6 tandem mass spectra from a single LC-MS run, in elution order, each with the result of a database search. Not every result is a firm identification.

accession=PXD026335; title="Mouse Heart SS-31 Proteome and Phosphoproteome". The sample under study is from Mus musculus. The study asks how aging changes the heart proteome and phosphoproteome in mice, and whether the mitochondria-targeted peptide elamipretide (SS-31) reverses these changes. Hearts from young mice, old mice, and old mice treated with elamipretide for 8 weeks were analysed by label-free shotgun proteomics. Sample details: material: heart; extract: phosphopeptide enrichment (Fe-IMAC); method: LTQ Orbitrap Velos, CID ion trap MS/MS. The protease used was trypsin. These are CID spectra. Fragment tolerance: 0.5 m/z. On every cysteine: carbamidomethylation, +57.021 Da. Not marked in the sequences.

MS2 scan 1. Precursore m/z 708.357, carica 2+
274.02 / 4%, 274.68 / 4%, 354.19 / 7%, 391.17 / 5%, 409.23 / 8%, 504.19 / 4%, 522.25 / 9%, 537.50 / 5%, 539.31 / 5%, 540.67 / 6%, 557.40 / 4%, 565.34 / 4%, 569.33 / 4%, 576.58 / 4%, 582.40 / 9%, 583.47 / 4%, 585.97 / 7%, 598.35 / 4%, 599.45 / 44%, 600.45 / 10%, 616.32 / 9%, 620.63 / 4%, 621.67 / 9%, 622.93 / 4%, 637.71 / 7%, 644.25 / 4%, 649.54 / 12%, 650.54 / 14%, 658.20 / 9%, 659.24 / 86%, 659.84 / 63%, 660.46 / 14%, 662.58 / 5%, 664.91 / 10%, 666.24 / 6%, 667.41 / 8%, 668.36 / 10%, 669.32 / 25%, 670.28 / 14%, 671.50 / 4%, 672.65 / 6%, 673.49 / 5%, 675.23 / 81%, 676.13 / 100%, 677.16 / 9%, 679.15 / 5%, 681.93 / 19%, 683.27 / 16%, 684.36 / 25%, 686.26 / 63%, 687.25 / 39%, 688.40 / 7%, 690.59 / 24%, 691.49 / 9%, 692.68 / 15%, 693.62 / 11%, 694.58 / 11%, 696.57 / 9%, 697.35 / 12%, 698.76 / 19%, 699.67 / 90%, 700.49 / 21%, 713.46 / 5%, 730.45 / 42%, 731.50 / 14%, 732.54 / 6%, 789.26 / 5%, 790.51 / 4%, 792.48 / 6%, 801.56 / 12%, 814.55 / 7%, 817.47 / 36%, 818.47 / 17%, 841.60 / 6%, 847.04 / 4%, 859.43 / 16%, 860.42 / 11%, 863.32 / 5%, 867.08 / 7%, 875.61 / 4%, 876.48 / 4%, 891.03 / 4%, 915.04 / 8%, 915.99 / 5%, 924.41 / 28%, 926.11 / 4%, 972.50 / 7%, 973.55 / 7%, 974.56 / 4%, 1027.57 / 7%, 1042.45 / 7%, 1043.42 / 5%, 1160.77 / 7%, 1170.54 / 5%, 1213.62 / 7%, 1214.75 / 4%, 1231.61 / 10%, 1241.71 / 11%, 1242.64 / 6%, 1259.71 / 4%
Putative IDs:
#1 (+27.99)-RASTIEMPQQAR | moderate, 70%
Ions assigned: 699.67 (precursor-H2O++); 686.26 (b6+); 599.45 (y5+); 730.45 (y6+); 817.47 (b7+); 669.32 (b6-NH3+); 818.47 (b7+ isotope); 859.43 (y7+); 670.28 (b6-NH3+ isotope); 731.50 (y6+ isotope); 860.42 (y7+ isotope); 1241.71 (b11+); 600.45 (y5+ isotope); 1231.61 (y11+); 668.36 (b6-H2O+); 582.40 (y5-NH3+); 616.32 (y11++); 621.67 (b11++); 1160.77 (y10+); 972.50 (y8+); 1042.45 (b9+); 1242.64 (b11+ isotope); 841.60 (y7-H2O+); 539.31 (b5-H2O+); 1170.54 (b10+); 713.46 (y6-NH3+); 1043.42 (b9+ isotope); 583.47 (y5-NH3+ isotope); 557.40 (b5+)

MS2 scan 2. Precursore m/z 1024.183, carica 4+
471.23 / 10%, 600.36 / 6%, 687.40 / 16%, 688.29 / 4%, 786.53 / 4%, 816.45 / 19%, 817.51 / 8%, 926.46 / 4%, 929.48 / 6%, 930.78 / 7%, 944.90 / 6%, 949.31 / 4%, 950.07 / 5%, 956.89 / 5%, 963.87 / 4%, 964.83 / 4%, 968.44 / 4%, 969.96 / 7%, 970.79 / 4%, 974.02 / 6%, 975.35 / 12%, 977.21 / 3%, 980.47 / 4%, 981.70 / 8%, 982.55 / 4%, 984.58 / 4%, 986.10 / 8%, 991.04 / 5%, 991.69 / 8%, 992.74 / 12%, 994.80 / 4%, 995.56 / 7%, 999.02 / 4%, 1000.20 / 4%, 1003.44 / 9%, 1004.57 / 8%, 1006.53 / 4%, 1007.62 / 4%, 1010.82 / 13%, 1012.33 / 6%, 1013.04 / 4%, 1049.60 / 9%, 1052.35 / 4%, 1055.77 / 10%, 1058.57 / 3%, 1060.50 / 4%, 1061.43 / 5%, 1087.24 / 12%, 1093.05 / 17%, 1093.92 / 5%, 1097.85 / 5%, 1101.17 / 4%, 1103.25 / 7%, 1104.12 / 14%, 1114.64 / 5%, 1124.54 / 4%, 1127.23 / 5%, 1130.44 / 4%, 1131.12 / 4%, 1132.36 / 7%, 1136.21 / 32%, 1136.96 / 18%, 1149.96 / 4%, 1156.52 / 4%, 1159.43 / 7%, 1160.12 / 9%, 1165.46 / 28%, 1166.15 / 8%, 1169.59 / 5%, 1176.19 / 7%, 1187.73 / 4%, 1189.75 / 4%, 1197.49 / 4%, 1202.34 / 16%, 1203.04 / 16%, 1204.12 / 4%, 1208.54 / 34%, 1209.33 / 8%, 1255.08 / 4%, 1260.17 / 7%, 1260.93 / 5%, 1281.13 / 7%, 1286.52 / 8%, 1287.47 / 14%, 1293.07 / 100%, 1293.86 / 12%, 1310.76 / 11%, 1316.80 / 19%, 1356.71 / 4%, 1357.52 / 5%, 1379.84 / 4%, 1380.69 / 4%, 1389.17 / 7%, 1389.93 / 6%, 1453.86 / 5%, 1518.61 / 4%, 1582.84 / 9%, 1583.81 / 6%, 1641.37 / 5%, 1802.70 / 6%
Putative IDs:
#1 TLQKEADEEDS(+79.97)DEETSYPERSEQEEELESEPGVAK as its M+1 isotope | weak, 50%
#2 TLQKEADEEDSDEETS(+79.97)YPERSEQEEELESEPGVAK as its M+1 isotope | very weak, 15%
#3 T(+79.97)LQKEADEEDSDEETSYPERSEQEEELESEPGVAK as its M+1 isotope | very weak, 15%
#4 TLQKEADEEDSDEETSYPERS(+79.97)EQEEELESEPGVAK as its M+1 isotope | very weak, 5%
Same sequence; the site is what is uncertain.
Organism: Mus musculus
Ions assigned (first sequence): 1136.21 (b28+++); 1165.46 (y30+++ or b29+++); 1316.80 (y12+); 816.45 (y8+); 687.40 (y7+); 1202.34 (y31-H2O+++ or b30-H2O+++); 471.23 (y5+ or b4+); 1055.77 (b26+++); 1582.84 (b26++); 817.51 (y8+ isotope); 1389.17 (b23++); 929.48 (y9+); 1169.59 (y11-H2O+); 1187.73 (y11+); 688.29 (y7+ isotope); 786.53 (b7+); 1058.57 (y10+); 977.21 (b17-H3PO4++)

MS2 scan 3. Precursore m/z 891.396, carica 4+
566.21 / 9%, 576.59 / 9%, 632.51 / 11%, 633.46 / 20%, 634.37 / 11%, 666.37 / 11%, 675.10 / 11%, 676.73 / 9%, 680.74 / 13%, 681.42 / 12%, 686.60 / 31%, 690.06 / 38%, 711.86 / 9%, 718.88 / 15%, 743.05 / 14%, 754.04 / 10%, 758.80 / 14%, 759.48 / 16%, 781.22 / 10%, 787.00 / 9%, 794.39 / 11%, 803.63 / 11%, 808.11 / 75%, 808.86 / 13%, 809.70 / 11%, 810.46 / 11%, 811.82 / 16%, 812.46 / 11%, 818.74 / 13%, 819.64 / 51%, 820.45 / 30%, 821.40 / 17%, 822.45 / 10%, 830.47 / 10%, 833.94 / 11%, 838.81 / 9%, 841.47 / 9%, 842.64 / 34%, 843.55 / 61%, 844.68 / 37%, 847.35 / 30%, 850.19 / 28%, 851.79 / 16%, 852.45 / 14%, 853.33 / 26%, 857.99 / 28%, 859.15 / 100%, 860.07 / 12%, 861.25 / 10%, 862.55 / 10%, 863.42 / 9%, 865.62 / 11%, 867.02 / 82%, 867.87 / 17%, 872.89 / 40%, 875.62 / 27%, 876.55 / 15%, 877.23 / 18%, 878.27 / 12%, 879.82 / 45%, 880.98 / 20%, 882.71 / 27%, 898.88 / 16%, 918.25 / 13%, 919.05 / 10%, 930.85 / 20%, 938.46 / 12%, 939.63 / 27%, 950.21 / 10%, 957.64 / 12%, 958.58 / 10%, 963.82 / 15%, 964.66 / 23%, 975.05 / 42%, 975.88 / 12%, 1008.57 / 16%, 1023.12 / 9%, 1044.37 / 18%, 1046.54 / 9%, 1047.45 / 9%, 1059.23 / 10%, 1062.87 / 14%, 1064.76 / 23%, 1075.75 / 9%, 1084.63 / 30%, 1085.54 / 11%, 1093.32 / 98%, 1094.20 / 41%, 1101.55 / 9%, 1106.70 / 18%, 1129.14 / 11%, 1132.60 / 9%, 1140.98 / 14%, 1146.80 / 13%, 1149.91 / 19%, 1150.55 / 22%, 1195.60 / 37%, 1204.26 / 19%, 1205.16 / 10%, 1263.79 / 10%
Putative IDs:
#1 AN(+0.98)GHSTDQPQDLLGNSLQAPASPS(+79.97)SSTSSHCSSR | weak, 45%
#2 ANGHSTDQPQDLLGN(+0.98)SLQAPASPS(+79.97)SSTSSHCSSR | very weak, 15%
Ions assigned (first sequence): 1093.32 (y21++); 867.02 (precursor-H3PO4++++); 808.11 (y15++); 843.55 (y16++); 975.05 (b19++); 690.06 (b13++); 875.62 (b17++); 939.63 (b18++); 812.46 (b8+); 1263.79 (y24++); 1059.23 (b21++)

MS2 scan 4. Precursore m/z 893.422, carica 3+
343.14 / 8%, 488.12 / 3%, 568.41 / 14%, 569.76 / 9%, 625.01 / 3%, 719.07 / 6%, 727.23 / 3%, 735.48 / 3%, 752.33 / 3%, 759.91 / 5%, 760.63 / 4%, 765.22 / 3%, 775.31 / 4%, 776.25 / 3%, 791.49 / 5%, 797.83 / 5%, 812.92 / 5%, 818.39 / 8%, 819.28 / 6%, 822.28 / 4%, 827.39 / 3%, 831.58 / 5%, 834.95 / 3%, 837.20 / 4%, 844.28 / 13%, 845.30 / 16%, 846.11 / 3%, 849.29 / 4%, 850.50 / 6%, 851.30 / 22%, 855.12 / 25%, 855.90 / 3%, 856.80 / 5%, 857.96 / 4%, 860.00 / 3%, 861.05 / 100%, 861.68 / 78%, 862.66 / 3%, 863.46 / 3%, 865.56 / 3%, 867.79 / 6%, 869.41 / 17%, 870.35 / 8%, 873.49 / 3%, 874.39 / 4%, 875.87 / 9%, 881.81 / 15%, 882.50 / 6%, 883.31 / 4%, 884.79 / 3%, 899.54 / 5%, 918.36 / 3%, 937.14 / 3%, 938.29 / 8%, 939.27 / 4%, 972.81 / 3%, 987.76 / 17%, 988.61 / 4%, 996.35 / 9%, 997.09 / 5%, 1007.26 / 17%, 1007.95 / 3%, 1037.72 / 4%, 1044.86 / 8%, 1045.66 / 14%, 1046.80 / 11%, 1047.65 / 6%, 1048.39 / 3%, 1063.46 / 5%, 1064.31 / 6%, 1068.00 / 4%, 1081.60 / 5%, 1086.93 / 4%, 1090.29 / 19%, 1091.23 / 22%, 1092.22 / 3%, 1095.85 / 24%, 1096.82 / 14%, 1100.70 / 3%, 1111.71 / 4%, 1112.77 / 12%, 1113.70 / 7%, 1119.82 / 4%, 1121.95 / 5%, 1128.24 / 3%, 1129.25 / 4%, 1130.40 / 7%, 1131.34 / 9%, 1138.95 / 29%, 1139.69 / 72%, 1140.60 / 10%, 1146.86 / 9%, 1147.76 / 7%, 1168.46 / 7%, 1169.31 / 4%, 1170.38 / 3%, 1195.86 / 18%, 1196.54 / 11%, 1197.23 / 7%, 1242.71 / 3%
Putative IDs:
#1 AGCLSTDTGEHLGLQFQQS(+79.97)PKPAR | very strong, 99%
Bond coverage: 8 of 23
Organism: Mus musculus
Ions assigned: 861.05 (precursor-H3PO4+++); 1138.95 (y20++); 1095.85 (y19++ or b20-H2O++); 1090.29 (y20-H3PO4++); 1195.86 (y21++); 987.76 (y17++); 1007.26 (b19-H3PO4++); 845.30 (b9-H2O+ or y7-H2O+); 568.41 (y5+); 844.28 (y14++ or b16++); 569.76 (y9++); 1146.86 (y21-H3PO4++); 996.35 (y18-H3PO4++); 1044.86 (y18++); 343.14 (y3+); 735.48 (y6+)

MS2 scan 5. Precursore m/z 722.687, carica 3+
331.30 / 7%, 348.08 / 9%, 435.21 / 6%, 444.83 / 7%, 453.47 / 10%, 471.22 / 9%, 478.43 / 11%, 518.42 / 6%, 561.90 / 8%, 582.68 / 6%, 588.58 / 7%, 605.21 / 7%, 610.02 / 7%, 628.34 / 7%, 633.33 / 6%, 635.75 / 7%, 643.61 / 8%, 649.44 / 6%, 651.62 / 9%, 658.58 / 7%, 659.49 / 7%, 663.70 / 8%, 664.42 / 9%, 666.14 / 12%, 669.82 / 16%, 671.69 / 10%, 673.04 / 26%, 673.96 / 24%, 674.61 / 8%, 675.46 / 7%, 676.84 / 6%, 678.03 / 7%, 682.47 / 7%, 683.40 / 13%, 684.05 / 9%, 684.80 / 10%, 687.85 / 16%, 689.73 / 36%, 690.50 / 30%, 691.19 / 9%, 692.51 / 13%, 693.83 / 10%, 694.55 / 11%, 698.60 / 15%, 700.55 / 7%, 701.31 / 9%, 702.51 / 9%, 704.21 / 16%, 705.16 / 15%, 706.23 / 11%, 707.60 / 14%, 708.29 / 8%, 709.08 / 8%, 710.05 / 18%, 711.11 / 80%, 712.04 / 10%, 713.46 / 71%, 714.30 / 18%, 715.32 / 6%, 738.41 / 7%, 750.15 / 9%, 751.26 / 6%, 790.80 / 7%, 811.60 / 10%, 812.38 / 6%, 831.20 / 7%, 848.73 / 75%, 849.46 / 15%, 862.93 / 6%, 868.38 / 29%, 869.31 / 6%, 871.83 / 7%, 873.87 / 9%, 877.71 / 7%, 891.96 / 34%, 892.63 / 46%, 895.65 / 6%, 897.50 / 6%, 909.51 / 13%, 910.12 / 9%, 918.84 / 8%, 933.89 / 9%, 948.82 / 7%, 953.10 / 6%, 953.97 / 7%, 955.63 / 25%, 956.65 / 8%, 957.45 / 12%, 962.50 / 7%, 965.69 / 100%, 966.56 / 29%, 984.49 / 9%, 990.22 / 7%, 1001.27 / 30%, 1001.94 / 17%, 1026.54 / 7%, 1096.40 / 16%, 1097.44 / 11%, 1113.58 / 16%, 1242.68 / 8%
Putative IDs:
#1 (+27.99)-HAFSPVASVESASGETLHSPK | strong, 85%
Bond coverage: 14 of 20
Organism: Mus musculus
Ions assigned: 965.69 (y19++); 848.73 (y17++); 891.96 (y18++); 1001.27 (y20++); 868.38 (y8+); 955.63 (y9+); 1113.58 (y11+); 909.51 (b18-H2O++); 478.43 (y9++); 671.69 (y13++); 811.60 (y7+); 471.22 (b4+); 664.42 (y6-H2O+); 1242.68 (y12+); 956.65 (y9+ isotope); 738.41 (b7+); 1026.54 (y10+); 682.47 (y6+); 331.30 (y3+); 869.31 (y8+ isotope)

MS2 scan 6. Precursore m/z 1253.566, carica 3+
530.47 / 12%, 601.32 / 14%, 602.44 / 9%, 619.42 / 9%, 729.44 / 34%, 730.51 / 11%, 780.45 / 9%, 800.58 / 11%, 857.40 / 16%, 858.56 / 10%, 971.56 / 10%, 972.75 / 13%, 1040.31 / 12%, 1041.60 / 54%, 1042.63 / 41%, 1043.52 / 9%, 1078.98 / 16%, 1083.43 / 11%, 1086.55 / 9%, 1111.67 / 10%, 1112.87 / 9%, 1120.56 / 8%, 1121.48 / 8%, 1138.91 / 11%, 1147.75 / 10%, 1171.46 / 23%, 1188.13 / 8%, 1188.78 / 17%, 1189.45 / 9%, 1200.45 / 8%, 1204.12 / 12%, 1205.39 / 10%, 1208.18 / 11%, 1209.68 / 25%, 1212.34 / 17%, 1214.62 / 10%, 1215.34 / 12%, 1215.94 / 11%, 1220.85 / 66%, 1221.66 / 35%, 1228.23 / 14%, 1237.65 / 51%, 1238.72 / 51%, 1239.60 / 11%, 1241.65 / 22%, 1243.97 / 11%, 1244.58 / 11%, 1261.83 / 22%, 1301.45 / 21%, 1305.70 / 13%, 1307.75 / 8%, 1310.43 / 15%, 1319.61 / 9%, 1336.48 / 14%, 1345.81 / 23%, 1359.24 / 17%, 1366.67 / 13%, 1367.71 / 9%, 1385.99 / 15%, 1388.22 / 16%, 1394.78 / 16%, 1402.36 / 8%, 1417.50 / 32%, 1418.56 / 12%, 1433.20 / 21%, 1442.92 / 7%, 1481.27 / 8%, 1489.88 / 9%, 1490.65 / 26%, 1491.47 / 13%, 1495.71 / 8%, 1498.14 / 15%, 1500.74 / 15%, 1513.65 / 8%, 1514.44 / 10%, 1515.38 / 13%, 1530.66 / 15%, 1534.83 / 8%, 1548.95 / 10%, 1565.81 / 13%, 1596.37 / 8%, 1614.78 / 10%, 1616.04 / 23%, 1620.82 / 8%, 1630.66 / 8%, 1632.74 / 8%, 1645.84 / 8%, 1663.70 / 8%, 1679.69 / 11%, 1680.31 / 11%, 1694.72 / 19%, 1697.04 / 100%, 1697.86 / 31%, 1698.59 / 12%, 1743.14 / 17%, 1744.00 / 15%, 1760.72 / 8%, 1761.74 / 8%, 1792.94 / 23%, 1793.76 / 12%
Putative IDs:
#1 RGNNSAVGS(+79.97)N(+0.98)ADLT(+79.97)IEEDEEEEPVALQQAQQVR as its M+1 isotope | very weak, 30%
#2 RGN(+0.98)NSAVGS(+79.97)NADLT(+79.97)IEEDEEEEPVALQQAQQVR as its M+1 isotope | very weak, 25%
#3 RGNN(+0.98)SAVGS(+79.97)NADLT(+79.97)IEEDEEEEPVALQQAQQVR as its M+1 isotope | very weak, 25%
#4 RGNNS(+79.97)AVGS(+79.97)NADLTIEEDEEEEPVALQQAQQVR as its M+2 isotope | very weak, 5%
Organism: Mus musculus
Ions assigned (first sequence): 1220.85 (precursor-H3PO4+++); 1041.60 (y9+); 1237.65 (y11+); 1042.63 (y9+ isotope); 729.44 (y6+); 1345.81 (b25-H3PO4++); 1212.34 (b22-H3PO4++); 1743.14 (b31++ or b32-H3PO4++); 1359.24 (b24++); 857.40 (y7+); 1394.78 (b25++); 601.32 (y5+); 1515.38 (b27++); 1366.67 (y12+); 1565.81 (b29-H3PO4++); 530.47 (y4+); 730.51 (y6+ isotope); 1147.75 (b21-H3PO4++); 858.56 (y7+ isotope); 1614.78 (b29++); 1367.71 (y12+ isotope); 1319.61 (b13-H2O+); 1760.72 (b16+); 1495.71 (y13+); 1761.74 (b16+ isotope); 1402.36 (b26-H3PO4++); 1481.27 (y26-H3PO4++); 1120.56 (y19++)